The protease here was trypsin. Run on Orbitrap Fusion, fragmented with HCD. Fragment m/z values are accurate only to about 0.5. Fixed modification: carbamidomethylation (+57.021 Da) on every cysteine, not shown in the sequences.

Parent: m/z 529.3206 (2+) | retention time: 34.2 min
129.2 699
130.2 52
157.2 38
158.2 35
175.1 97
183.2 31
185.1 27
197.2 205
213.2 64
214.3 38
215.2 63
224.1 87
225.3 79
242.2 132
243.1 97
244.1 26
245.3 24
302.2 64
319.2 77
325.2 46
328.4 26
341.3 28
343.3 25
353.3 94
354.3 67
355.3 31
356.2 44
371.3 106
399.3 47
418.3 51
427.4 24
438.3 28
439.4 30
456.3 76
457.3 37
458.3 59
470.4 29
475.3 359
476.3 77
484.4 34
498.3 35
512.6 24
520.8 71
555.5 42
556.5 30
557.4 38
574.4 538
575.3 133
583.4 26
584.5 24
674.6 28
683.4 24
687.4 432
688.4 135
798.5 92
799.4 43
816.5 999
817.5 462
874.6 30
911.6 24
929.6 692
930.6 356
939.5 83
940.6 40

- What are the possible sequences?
  KLEIVGVGSR
ID confidence: 0.99
Other contenders: none

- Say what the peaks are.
  y1-H2O 157.2
y1 175.1
b2-H2O 224.1
b2 242.2
y3-NH3 302.2
y3 319.2
a3 343.3
b3-H2O 353.3
b3 371.3
y4 418.3
y5-NH3 458.3
y5 475.3
y5 M+1 476.3
b4 484.4
y6-NH3 557.4
y6 574.4
y6 M+1 575.3
b5 583.4
y7 687.4
y7 M+1 688.4
y8-H2O 798.5
y8 816.5
y8 M+1 817.5
y9-H2O 911.6
y9 929.6
y9 M+1 930.6

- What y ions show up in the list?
  y1, y3, y4, y5, y6, y7, y8 and y9.